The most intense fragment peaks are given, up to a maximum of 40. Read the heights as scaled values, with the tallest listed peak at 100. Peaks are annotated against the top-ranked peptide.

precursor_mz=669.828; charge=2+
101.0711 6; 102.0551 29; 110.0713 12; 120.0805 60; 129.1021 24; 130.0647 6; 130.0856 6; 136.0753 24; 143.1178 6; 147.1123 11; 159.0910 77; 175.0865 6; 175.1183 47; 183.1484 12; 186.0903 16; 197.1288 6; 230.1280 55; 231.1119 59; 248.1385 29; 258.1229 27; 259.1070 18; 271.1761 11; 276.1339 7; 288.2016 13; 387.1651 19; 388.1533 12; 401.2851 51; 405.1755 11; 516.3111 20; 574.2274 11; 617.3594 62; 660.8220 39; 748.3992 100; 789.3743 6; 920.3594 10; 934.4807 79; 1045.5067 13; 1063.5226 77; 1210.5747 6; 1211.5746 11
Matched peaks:
| m/z | ion |
|---|---|
| 175.12 | y1 +R |
| 288.20 | y2 +I |
| 401.29 | y3 +I |
| 516.31 | y4 +D |
| 617.36 | y5 +T |
| 748.40 | y6 +M |
| 934.48 | y7 +W |
| 1063.52 | y8 +E |
| 276.13 | b2 +QF |
| 405.18 | b3 +E |
| 271.18 | y2-NH3 |
| 1045.51 | y8-H2O |
| 258.12 | b2-H2O |
| 259.11 | b2-NH3 |
| 387.17 | b3-H2O |
| 388.15 | b3-NH3 |
| 574.23 | b4-NH3 |
| 920.36 | b7-H2O |
| 101.07 | a1 |
| 248.14 | a2 |
| 660.82 | prec-H2O++ |
| 102.06 | imm. E |
| 120.08 | imm. F |
| 159.09 | imm. W |
Proposed sequence: QFEWMTDIIR - secure
Modifications: none; Explained intensity: 76%; Neutral mass: 1337.641 Da

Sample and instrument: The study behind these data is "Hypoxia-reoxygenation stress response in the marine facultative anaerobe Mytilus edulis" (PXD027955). The analysed material came from Mytilus edulis. Sample conditions: material: digestive gland mitochondria; extract: phosphoprotein enrichment; treatment: hypoxia-reoxygenation (10 min anoxia, 15 min reoxygenation). Peptides were generated by digestion with trypsin. Acquisition was done on Q Exactive.